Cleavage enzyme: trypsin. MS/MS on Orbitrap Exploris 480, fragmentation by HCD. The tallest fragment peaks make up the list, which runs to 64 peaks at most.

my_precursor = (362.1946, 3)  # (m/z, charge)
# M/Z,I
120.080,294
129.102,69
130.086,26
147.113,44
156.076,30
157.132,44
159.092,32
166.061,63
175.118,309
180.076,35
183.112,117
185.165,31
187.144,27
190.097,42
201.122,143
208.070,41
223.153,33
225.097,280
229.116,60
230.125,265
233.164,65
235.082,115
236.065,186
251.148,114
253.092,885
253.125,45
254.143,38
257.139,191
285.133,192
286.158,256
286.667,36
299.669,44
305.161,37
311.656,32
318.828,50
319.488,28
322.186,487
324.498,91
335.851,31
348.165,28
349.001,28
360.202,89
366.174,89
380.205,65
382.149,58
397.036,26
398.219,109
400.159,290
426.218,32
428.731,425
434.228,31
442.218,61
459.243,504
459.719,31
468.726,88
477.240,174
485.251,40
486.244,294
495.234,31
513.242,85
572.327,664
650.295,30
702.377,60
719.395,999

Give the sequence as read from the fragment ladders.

The precursor has m/z 362.1946 and charge 3+, which gives a neutral mass of 1083.562 Da.

y series, read from the C-terminus, starting from water plus a proton (19.018):
y1 175.118: +156.100 = R
y2 322.186: +147.068 = F
y3 459.243: +137.057 = H
y4 572.327: +113.084 = L/I
y5 719.395: +147.068 = F
How far from the last y ion to MH+? 365.17 = a stretch that the mass alone does not identify

The b series is read from the N-terminus and starts from a proton (1.007):
b2 229.116: +228.109 = a gap that could be D + L/I, or E + V, or M + P
b3 366.174: +137.058 = H
b4 513.242: +147.068 = F

Partial sequence: <228.109>HFLHFR. L stands for leucine or isoleucine, which have the same mass.

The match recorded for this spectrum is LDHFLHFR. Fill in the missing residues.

Gap 228.109 -> LD (228.111)
Peptide mass: 1083.561 Da (calculated).

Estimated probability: 99%
What each peak is: 120.080 -> imm. F; 175.118 -> y1; 201.122 -> a2; 223.153 -> internal-LH-CO; 225.097 -> internal-DH-CO; 229.116 -> b2; 230.125 -> y3^2; 251.148 -> internal-LH; 253.092 -> internal-DH; 257.139 -> internal-HF-CO; 285.133 -> internal-HF; 286.158 -> y6^3; 286.667 -> y4^2; 305.161 -> y2-NH3; 322.186 -> y2; 324.498 -> y7^3; 348.165 -> b3-H2O; 360.202 -> y5^2; 366.174 -> b3; 398.219 -> internal-HFL; 400.159 -> internal-DHF; 428.731 -> y6^2; 442.218 -> y3-NH3; 459.243 -> y3; 477.240 -> y7-H2O^2; 485.251 -> a4; 486.244 -> y7^2; 495.234 -> b4-H2O; 513.242 -> b4; 572.327 -> y4; 719.395 -> y5